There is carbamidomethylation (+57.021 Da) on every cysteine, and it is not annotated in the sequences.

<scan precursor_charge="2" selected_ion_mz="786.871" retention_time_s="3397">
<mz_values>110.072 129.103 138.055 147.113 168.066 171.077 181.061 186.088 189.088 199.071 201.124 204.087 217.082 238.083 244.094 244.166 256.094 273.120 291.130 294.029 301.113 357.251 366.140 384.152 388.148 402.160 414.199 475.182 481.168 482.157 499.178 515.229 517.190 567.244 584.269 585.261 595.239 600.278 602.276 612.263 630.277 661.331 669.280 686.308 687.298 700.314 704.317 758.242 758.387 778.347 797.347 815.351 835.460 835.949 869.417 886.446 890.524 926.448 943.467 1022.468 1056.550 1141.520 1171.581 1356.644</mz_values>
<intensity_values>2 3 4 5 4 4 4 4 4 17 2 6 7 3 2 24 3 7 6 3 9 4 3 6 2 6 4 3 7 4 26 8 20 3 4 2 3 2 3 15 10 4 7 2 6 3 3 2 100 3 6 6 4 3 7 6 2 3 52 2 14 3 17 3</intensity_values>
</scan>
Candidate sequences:
  [Acetyl]-SSGQDLGQPGSCLPK - 75%
  anything else - 25%
Ions assigned: 129.103 is y1-H2O; 147.113 is y1; 186.088 is internal-GQ; 189.088 is a2; 199.071 is b2-H2O; 217.082 is b2; 244.094 is internal-QD; 244.166 is y2; 256.094 is b3-H2O; 273.120 is internal-SGQ; 301.113 is internal-GQD; 357.251 is y3; 384.152 is b4-H2O; 388.148 is internal-SGQD; 402.160 is b4; 414.199 is internal-GQDL; 499.178 is b5-H2O; 515.229 is internal-PGSCL; 517.190 is b5; 602.276 is a6; 612.263 is b6-H2O; 630.277 is b6; 661.331 is y6; 669.280 is b7-H2O; 687.298 is b7; 758.387 is y7; 778.347 is parent-NH3^2; 797.347 is b8-H2O; 815.351 is b8; 869.417 is y8-NH3; 886.446 is y8; 926.448 is y9-NH3; 943.467 is y9; 1056.550 is y10; 1171.581 is y11; 1356.644 is y13

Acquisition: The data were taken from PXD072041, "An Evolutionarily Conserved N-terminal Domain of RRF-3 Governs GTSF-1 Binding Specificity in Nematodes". Organisms in this study: Caenorhabditis briggsae and Pristionchus pacificus. Recorded for this sample: material: whole animals (gravid adults); genotype: wild type; treatment: IgG control (rabbit IgG); time: adult; extract: immunoprecipitation. The protease here was trypsin. MS/MS on Q Exactive Plus, fragmentation by HCD.